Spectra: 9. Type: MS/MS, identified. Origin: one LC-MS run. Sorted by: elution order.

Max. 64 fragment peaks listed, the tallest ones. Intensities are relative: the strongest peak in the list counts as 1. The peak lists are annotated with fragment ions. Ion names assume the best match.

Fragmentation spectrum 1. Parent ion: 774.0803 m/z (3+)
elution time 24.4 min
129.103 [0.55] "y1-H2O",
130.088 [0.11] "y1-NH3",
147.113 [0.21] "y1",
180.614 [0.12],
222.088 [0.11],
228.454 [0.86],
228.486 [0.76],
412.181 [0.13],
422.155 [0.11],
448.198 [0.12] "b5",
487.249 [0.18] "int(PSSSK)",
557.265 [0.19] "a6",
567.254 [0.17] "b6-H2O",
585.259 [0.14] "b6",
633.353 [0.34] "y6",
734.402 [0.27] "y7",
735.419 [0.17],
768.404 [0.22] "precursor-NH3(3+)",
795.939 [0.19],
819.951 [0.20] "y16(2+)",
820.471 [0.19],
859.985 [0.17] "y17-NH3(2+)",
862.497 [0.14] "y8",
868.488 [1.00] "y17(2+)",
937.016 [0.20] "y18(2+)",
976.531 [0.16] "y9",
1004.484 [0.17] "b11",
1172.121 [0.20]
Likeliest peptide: SSTATHPPGPAVQLNKTPSSSKK
P(correct): 90%
Runners-up: nothing close

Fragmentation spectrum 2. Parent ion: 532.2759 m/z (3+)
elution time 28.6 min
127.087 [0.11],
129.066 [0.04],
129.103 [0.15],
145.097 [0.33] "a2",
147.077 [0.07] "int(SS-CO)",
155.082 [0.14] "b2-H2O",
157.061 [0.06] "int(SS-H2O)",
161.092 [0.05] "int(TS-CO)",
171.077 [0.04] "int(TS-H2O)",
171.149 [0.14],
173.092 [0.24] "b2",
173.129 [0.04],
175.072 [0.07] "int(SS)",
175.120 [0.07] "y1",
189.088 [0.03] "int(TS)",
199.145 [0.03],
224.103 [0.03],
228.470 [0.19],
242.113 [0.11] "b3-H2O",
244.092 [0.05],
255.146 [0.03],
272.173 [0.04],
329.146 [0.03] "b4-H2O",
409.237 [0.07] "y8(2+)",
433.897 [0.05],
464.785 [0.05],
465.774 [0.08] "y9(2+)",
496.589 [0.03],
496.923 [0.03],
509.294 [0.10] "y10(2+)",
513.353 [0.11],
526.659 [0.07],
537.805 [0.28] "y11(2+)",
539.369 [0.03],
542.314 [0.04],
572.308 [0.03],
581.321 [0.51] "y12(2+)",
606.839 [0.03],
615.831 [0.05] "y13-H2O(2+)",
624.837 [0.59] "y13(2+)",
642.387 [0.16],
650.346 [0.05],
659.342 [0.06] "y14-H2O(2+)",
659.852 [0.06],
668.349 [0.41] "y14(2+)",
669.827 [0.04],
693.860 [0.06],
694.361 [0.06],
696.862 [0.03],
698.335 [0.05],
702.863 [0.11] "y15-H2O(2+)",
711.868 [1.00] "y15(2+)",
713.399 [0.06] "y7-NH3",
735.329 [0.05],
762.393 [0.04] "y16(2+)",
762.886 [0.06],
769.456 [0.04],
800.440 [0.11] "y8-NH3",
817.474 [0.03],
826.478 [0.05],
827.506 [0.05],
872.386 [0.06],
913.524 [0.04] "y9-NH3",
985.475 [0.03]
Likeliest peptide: ATSSSSGSLSATGRLGR
P(correct): 99%
Runners-up: nothing close

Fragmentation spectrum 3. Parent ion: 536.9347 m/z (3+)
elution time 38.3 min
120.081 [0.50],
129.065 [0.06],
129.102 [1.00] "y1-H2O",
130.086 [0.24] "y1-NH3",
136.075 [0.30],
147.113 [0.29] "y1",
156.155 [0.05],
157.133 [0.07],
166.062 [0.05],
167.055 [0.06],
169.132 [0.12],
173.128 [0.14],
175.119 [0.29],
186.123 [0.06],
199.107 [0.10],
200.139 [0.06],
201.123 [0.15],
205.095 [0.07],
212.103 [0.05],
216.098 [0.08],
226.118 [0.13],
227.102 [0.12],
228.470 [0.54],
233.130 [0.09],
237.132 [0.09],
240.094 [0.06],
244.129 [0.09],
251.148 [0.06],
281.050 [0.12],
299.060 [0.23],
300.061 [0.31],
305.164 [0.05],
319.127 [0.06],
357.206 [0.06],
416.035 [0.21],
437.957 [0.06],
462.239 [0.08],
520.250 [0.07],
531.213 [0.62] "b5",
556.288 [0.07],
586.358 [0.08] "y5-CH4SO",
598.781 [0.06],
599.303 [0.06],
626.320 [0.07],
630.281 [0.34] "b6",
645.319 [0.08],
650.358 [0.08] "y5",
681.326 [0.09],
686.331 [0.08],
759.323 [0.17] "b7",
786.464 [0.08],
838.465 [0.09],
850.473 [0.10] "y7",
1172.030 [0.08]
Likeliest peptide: DRGSDVESLDKLM[Oxidation]K
P(correct): 90%
Runners-up: nothing close

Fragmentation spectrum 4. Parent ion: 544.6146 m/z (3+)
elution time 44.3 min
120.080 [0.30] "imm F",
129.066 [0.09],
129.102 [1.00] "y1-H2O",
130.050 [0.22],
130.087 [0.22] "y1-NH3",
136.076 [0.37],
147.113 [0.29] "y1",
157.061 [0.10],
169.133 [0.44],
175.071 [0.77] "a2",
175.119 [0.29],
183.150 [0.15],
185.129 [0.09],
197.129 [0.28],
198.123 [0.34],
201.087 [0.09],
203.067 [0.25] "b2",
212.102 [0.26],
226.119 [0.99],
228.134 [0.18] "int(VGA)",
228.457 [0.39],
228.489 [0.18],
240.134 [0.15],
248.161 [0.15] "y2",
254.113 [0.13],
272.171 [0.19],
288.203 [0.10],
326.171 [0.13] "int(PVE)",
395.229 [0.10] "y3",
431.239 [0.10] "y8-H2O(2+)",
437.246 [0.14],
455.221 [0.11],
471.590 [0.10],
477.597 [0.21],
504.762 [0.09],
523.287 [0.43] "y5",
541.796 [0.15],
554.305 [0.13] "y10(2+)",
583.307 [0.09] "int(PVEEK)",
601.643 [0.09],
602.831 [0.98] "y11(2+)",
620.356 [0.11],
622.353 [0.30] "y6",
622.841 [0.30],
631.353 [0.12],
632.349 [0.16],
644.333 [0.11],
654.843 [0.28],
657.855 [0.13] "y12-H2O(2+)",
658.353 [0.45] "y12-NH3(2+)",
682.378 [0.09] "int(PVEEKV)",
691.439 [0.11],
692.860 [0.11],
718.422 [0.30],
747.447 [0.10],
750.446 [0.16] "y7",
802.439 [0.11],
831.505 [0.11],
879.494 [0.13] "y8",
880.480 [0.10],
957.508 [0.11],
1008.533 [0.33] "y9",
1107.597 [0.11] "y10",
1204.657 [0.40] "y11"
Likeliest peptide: DSPQPVEEKVGAFTK
P(correct): 99%
Runners-up: nothing close

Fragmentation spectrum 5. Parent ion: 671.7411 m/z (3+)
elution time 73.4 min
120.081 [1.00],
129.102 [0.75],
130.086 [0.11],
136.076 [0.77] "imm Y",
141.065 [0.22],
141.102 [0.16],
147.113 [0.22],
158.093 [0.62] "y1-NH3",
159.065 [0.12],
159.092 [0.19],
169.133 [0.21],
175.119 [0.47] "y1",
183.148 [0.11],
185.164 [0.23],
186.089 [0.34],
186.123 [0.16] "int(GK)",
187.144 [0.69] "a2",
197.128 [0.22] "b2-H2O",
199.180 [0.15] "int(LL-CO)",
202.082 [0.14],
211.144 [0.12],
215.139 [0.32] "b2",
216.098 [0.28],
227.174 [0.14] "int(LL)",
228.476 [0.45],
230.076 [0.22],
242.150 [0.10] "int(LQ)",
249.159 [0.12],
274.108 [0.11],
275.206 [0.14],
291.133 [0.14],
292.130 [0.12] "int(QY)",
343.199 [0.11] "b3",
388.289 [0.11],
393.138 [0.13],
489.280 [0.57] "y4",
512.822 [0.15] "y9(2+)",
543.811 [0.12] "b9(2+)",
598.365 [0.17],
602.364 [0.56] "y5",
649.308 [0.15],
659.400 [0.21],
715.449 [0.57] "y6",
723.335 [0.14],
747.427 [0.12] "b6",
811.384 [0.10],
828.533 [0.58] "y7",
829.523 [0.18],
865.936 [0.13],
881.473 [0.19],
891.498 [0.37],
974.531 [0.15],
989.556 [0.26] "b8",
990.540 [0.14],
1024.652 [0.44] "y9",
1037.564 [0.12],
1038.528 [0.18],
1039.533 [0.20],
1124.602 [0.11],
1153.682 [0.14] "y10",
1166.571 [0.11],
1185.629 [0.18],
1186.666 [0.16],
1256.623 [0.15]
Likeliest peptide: TLQYKLLEPVLLLGKER
P(correct): 99%
Runners-up: nothing close

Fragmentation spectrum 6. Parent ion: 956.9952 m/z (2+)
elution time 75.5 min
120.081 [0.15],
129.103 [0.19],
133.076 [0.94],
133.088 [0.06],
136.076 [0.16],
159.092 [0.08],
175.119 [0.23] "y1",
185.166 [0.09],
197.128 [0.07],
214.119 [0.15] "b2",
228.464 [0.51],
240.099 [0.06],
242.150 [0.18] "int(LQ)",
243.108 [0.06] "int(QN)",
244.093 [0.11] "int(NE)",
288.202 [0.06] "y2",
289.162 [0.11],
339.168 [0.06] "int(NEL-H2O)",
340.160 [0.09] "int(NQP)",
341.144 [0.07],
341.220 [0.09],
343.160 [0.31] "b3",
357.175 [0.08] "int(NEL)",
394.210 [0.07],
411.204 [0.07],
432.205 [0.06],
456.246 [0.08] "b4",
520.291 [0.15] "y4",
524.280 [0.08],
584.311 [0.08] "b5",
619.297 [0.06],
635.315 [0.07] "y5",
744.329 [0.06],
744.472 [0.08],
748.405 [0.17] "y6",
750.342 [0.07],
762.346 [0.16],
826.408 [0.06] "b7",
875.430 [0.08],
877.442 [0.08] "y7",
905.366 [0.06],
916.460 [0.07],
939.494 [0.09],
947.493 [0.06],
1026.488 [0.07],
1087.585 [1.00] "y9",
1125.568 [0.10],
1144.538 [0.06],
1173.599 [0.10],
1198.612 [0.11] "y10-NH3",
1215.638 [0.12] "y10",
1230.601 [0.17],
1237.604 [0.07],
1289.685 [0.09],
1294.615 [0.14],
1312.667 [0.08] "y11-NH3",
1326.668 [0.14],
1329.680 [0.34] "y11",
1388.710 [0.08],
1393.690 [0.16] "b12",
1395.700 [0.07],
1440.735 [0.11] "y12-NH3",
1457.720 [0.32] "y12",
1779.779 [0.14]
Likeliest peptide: VNELQNQPLELDTMLR
P(correct): 99%
Runners-up: nothing close

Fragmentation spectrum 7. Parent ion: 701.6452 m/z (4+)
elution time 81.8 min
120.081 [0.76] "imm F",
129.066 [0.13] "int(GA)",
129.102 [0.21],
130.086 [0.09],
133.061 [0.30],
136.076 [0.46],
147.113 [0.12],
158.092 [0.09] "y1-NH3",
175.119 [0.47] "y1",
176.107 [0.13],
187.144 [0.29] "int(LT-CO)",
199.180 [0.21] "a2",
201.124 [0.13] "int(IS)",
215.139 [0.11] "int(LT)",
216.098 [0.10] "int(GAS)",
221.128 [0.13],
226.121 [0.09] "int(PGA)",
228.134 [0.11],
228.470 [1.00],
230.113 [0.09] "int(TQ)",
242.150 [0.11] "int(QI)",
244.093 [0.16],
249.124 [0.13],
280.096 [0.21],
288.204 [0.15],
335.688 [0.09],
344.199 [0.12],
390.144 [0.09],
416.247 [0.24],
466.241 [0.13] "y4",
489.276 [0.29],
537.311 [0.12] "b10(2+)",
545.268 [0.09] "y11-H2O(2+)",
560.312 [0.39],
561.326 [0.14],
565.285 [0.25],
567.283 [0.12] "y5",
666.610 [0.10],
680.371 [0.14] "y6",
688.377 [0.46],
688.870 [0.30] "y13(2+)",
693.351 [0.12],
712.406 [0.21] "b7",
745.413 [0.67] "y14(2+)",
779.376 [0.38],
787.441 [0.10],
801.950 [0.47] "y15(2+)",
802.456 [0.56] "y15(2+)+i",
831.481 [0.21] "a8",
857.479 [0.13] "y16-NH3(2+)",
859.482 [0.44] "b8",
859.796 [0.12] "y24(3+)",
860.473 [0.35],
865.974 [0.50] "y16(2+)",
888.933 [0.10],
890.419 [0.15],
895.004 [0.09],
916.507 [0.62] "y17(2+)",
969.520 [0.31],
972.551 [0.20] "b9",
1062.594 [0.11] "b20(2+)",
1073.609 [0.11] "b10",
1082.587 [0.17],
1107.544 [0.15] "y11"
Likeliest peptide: IISRGANFLTQILLRPGASDLTGSFR
P(correct): 99%
Runners-up: nothing close

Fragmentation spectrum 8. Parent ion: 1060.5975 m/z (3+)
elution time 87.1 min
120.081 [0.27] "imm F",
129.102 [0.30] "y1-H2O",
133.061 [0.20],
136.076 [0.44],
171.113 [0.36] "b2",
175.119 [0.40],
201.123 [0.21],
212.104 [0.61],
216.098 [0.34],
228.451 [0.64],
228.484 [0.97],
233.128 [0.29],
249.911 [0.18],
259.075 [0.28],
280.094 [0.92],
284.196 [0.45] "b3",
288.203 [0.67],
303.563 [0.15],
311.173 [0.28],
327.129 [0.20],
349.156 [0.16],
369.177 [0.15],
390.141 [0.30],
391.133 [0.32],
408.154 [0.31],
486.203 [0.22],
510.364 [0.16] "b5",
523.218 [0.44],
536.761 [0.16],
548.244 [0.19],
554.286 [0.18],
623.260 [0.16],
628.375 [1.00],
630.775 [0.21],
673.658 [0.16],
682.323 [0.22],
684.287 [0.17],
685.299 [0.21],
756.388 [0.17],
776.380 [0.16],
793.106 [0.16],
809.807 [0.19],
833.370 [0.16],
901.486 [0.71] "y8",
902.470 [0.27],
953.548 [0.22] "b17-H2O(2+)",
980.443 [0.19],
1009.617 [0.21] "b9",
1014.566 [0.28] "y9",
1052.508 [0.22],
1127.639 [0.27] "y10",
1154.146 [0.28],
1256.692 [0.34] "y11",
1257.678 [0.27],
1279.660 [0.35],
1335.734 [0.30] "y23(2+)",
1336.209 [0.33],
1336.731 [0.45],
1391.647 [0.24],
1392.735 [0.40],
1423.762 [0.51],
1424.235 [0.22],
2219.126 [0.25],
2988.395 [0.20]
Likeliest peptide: VALLLLEKEVLDKNDMVELLGPRPFAEK
P(correct): 90%
Runners-up: nothing close

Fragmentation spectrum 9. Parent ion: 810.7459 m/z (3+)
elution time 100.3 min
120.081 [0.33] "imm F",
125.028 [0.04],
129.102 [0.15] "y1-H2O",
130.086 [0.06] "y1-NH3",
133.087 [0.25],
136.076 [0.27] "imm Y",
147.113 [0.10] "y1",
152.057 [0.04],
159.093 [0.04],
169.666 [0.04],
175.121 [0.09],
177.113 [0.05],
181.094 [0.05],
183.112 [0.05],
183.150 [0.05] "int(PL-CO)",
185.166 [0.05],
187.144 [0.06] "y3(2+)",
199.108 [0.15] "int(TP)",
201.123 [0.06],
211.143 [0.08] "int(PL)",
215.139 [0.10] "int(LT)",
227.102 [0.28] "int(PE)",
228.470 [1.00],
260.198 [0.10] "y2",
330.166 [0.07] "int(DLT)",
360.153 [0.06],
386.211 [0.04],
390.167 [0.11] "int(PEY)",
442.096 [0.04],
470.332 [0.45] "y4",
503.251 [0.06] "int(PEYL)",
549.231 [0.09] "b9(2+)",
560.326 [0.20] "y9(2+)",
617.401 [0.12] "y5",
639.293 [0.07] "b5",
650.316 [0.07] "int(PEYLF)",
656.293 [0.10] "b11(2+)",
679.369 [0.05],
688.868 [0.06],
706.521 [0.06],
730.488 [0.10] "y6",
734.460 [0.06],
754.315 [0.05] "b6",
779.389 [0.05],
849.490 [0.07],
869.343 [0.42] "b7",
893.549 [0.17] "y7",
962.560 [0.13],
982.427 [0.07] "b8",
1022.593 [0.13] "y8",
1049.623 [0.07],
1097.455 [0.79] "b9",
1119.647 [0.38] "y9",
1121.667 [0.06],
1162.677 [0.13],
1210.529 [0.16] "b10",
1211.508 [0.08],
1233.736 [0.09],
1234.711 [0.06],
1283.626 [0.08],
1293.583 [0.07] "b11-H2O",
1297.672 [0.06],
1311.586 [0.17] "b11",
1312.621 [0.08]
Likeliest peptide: RFGYDDDLDLTPEYLFPLLK
P(correct): 99%
Runners-up: nothing close

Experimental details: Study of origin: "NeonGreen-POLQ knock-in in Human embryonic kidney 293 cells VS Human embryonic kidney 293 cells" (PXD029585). Organism: Homo sapiens. Experimental condition: strain: HEK-293T; material: nuclear extract; extract: mNeonGreen-Trap immunoprecipitation. Protease used: trypsin. MS instrument: Orbitrap Exploris 480 | fragmentation: HCD.